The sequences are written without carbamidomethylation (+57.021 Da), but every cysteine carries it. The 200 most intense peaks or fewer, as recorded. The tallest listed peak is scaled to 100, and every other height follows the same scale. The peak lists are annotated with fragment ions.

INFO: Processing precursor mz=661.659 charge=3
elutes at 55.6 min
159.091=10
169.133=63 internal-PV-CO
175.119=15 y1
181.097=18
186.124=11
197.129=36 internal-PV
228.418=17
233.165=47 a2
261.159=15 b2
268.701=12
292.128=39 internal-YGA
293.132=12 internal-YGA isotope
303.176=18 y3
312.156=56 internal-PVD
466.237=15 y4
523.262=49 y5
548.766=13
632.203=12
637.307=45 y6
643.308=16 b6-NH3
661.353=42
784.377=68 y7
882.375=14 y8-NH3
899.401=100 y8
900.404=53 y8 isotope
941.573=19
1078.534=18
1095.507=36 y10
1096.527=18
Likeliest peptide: FLIDNGVEPVDFNGYGAR [almost certain]
Calculated monoisotopic mass: 1981.9534 Da
Matched intensity: 79%
Bonds covered: 9 of 17
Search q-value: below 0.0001
Source protein: Aconitate hydratase (acnA, A0A0H3CE29)
Location: 694-711
Taxon: Caulobacter vibrioides
Observed mass: 1981.955 Da

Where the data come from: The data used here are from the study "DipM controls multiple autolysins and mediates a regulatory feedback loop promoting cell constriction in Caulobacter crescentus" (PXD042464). Biological source: Caulobacter vibrioides. Sample details: strain: NA1000 derivative; material: cells; extract: anti-FLAG co-immunoprecipitation after formaldehyde crosslinking. The protease here was trypsin. Which instrument and fragmentation? Q Exactive Plus and HCD.